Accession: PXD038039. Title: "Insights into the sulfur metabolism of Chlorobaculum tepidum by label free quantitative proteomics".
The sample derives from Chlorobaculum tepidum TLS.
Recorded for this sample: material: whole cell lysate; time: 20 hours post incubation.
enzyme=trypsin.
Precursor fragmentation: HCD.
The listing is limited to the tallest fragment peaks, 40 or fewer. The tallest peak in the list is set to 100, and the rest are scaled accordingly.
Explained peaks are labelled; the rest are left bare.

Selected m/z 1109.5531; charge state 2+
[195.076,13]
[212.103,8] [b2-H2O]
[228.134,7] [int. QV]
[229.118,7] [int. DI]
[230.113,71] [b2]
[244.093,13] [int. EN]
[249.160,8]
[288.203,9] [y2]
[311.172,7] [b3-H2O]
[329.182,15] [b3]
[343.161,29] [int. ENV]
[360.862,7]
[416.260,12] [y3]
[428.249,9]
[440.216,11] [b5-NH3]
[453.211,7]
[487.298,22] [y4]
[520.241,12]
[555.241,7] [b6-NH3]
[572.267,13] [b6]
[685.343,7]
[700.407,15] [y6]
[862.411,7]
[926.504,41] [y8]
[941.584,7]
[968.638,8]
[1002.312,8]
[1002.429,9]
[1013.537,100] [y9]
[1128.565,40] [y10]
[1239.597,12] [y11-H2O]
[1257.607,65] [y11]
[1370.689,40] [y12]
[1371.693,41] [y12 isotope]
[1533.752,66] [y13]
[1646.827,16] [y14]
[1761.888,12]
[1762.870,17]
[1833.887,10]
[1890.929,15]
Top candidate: TQVGADIYIEDSPENVAQLR
Assignment confidence: 0.99
Other possibilities: nothing close
Calculated monoisotopic mass: 2217.0913 Da | Share of listed intensity explained: 81% | Bonds covered: 13 of 19 | Organism: Chlorobaculum tepidum